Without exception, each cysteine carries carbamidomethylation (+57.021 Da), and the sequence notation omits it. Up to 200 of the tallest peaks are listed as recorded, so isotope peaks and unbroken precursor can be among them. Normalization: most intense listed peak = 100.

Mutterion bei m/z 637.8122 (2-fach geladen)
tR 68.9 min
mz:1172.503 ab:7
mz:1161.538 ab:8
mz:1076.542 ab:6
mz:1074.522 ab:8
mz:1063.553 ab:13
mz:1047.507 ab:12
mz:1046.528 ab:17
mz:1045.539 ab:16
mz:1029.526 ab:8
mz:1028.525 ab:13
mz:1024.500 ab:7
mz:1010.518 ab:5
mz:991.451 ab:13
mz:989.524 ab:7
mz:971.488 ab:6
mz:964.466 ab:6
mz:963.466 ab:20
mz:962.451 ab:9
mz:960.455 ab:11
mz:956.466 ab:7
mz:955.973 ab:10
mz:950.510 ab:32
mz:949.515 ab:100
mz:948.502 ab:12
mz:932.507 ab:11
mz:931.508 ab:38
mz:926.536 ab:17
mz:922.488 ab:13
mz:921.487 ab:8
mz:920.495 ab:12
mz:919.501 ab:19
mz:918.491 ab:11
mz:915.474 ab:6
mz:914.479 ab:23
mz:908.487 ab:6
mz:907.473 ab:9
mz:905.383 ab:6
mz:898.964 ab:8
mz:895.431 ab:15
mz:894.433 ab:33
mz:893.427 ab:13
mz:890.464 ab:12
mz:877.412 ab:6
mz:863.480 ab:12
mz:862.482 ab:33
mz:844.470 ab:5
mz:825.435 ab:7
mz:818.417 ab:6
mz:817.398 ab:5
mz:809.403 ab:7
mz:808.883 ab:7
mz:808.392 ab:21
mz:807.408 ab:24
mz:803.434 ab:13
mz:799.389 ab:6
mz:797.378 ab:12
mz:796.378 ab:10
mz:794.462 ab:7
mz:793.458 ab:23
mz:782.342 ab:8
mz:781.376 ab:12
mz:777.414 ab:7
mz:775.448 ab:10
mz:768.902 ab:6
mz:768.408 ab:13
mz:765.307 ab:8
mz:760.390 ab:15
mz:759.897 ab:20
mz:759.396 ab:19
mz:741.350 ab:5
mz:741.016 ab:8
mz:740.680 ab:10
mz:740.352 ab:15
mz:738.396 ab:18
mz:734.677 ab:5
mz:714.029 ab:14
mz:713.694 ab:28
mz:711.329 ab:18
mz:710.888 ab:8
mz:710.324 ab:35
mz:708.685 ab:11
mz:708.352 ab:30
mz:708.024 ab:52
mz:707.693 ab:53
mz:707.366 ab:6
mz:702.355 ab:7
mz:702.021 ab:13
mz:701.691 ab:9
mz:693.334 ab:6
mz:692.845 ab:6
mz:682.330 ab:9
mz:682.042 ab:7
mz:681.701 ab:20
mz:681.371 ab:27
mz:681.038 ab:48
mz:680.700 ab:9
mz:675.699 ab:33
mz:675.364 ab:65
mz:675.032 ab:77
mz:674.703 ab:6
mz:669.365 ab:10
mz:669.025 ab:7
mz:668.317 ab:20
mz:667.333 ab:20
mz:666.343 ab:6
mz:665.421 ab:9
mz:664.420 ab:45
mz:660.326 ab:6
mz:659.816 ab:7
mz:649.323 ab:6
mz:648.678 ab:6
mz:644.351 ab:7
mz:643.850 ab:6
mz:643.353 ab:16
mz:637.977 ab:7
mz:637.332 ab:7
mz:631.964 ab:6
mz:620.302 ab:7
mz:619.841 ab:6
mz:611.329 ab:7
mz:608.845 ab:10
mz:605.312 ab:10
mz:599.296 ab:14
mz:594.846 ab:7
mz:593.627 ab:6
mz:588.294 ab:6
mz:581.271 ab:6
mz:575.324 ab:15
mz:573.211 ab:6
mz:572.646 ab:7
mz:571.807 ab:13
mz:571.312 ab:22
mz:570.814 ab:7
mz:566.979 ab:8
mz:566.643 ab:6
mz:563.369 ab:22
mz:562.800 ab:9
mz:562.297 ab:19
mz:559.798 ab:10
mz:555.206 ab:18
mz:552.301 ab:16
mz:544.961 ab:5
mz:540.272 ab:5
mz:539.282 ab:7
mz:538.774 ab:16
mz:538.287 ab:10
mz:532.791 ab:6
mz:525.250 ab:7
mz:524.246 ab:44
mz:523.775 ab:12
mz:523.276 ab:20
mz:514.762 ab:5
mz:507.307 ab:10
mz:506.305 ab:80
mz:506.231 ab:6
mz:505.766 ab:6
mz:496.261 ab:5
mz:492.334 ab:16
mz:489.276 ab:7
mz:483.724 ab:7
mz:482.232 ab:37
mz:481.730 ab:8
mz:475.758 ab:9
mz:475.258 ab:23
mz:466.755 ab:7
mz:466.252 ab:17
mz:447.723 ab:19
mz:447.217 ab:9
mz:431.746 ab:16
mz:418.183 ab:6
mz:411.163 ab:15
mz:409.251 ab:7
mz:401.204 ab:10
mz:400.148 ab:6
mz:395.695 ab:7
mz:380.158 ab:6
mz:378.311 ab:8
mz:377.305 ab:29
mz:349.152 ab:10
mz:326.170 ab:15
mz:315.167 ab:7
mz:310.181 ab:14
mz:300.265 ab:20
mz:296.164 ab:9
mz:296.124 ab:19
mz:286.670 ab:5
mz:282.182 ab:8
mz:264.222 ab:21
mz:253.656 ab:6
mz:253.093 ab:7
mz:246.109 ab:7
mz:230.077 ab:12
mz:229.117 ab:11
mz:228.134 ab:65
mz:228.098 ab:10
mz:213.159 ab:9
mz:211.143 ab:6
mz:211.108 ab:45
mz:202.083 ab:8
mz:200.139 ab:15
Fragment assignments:
  264.222 y2 +LK[Label:2H(4)]
  377.305 y3 +L
  492.334 y4 +D
  563.369 y5 +A
  664.420 y6 +T
  793.458 y7 +E
  960.455 y8 +S[Phospho]
  1047.507 y9 +S
  524.246 y9++
  1161.538 y10 +N
  581.271 y10++
  228.134 b2 +LN
  315.167 b3 +S
  775.448 y7-H2O
  862.482 y8-H3PO4
  431.746 y8-H3PO4++
  949.515 y9-H3PO4
  475.258 y9-H3PO4++
  1063.553 y10-H3PO4
  211.108 b2-NH3
  200.139 a2
  401.204 internal TADL
  378.311 y3 isotope
  475.758 y9-H3PO4++ isotope
  665.421 y6 isotope
  794.462 y7 isotope
  863.480 y8-H3PO4 isotope
  950.510 y9-H3PO4 isotope
Peptide call: LNSS[Phospho]ETADLLK[Label:2H(4)] - almost certain, 99%
Elemental formula: C50H84[2H]4N13O23P
Calculated monoisotopic mass: 1273.6105 Da
Precursor error: -0.5 ppm
Bonds covered: 9 of 10
Organism: Homo sapiens
Order taken from the database: L10-K11

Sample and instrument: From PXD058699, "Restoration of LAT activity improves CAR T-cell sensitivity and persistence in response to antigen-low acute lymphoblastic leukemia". Sample origin: Homo sapiens. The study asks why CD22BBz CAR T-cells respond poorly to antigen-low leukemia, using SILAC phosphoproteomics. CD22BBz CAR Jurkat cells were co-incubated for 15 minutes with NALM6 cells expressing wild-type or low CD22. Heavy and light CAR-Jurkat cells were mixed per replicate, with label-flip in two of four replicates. Sample conditions: strain: Jurkat (CD22BBz CAR clone) co-incubated with NALM6; material: cells; time: 15 min co-incubation; extract: phosphopeptides (TiO2 and Fe-NTA enrichment); fraction: high pH fraction 5. The proteins were cleaved with trypsin. Acquisition: HCD on Q Exactive HF-X.